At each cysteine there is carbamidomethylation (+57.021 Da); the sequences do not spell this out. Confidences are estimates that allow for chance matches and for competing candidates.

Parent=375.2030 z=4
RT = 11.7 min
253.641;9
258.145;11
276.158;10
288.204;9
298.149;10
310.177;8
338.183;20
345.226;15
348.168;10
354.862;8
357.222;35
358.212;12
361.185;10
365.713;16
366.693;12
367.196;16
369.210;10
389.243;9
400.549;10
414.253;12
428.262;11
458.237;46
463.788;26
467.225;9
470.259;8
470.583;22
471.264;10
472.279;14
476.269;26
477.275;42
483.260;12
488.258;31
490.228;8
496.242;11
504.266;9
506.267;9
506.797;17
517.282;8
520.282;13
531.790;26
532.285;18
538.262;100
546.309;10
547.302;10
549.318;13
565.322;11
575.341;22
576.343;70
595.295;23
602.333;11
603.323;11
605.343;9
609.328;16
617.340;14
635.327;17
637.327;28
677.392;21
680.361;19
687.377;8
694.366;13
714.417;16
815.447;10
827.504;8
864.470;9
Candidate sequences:
1) AQVHPTAVVHPDAR	very high, 99%
Modified residues: none; Precursor error: -1.3 ppm; Bonds covered: 8 of 13; Protein match: Acyl-[acyl-carrier-protein]--UDP-N-acetylglucosamine O-acyltransferase (lpxA, Q1D387); Location: 2-15; Species: Myxococcus xanthus
Marked peaks:
253.641;9 <?>
258.145;11 <?>
276.158;10 <?>
288.204;9 <?>
298.149;10 <y5^2>
310.177;8 <?>
338.183;20 <?>
345.226;15 <?>
348.168;10 <?>
354.862;8 <y10^3>
357.222;35 <?>
358.212;12 <?>
361.185;10 <y3>
365.713;16 <?>
366.693;12 <?>
367.196;16 <?>
369.210;10 <?>
389.243;9 <?>
400.549;10 <y11^3>
414.253;12 <?>
428.262;11 <?>
458.237;46 <y4>
463.788;26 <?>
467.225;9 <?>
470.259;8 <?>
470.583;22 <?>
471.264;10 <?>
472.279;14 <?>
476.269;26 <?>
477.275;42 <?>
483.260;12 <y9^2>
488.258;31 <?>
490.228;8 <?>
496.242;11 <?>
504.266;9 <?>
506.267;9 <?>
506.797;17 <?>
517.282;8 <?>
520.282;13 <?>
531.790;26 <y10^2>
532.285;18 <?>
538.262;100 <?>
546.309;10 <?>
547.302;10 <?>
549.318;13 <?>
565.322;11 <?>
575.341;22 <?>
576.343;70 <?>
595.295;23 <y5>
602.333;11 <?>
603.323;11 <?>
605.343;9 <?>
609.328;16 <?>
617.340;14 <?>
635.327;17 <?>
637.327;28 <?>
677.392;21 <?>
680.361;19 <?>
687.377;8 <?>
694.366;13 <y6>
714.417;16 <?>
815.447;10 <?>
827.504;8 <?>
864.470;9 <y8>

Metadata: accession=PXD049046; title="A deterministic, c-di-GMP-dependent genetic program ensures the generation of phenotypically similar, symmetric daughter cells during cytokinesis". The biological source of the sample is Myxococcus xanthus. Sample details: material: cells; treatment: biotin 100 µM and cephalexin 35 µg/ml; time: 4 h; medium: 1% CTT liquid medium; extract: streptavidin enrichment of biotinylated proteins, on-bead tryptic digest. Peptides were generated by digestion with trypsin. Instrument: Orbitrap Exploris 480 (fragmentation by HCD).